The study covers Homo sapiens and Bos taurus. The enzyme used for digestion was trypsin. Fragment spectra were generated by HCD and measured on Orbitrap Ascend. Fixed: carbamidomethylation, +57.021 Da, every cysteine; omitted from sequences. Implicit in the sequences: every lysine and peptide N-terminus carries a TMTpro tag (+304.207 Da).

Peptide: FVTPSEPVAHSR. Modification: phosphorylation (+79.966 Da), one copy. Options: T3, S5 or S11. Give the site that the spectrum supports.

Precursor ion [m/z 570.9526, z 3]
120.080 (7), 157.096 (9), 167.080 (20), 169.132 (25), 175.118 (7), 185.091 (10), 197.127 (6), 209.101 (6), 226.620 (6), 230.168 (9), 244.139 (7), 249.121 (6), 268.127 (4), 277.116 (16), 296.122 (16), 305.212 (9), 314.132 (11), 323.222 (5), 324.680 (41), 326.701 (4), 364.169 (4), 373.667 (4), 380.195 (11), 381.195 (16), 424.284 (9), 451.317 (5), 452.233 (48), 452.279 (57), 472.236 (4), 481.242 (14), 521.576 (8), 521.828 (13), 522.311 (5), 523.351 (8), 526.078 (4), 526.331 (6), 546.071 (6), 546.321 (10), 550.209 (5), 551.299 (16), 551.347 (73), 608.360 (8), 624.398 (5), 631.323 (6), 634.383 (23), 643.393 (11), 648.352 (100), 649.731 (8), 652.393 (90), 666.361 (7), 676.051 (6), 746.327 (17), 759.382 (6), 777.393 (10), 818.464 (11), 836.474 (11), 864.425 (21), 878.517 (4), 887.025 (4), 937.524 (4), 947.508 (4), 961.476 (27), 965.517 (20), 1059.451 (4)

Looking at y6 at 746.327, b5 at 836.474 and b6 at 965.517, the match is with S11, not with S5. With the modification on S11 there is a fit to b3 at 652.393, y6 at 746.327 and b6 at 965.517; with it on T3 there is not. The modification is located at S11, i.e. FVTPSEPVAHS(ph)R.

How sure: very high, 99%
Peak identities:
| m/z | ion |
|---|---|
| 120.080 | imm(F) |
| 157.096 | int(PS-CO) |
| 167.080 | int(PS-H2O) |
| 169.132 | int(PV-CO) |
| 175.118 | y1 |
| 185.091 | int(PS) |
| 197.127 | int(PV) |
| 209.101 | int(AH) |
| 226.620 | y4-H3PO4++ |
| 244.139 | y2-H3PO4 |
| 296.122 | int(PSE-H2O) |
| 305.212 | intact tag |
| 314.132 | int(PSE) |
| 324.680 | y6-H3PO4++ |
| 373.667 | y6++ |
| 381.195 | y3-H3PO4 |
| 424.284 | a1 |
| 452.233 | y4-H3PO4 |
| 452.279 | b1 |
| 481.242 | y9-H3PO4++ |
| 523.351 | a2 |
| 550.209 | y4 |
| 551.299 | y5-H3PO4 |
| 551.347 | b2 |
| 624.398 | a3 |
| 634.383 | b3-H2O |
| 648.352 | y6-H3PO4 |
| 652.393 | b3 |
| 746.327 | y6 |
| 777.393 | y7-H3PO4 |
| 818.464 | b5-H2O |
| 836.474 | b5 |
| 864.425 | y8-H3PO4 |
| 937.524 | a6 |
| 947.508 | b6-H2O |
| 961.476 | y9-H3PO4 |
| 965.517 | b6 |
| 1059.451 | y9 |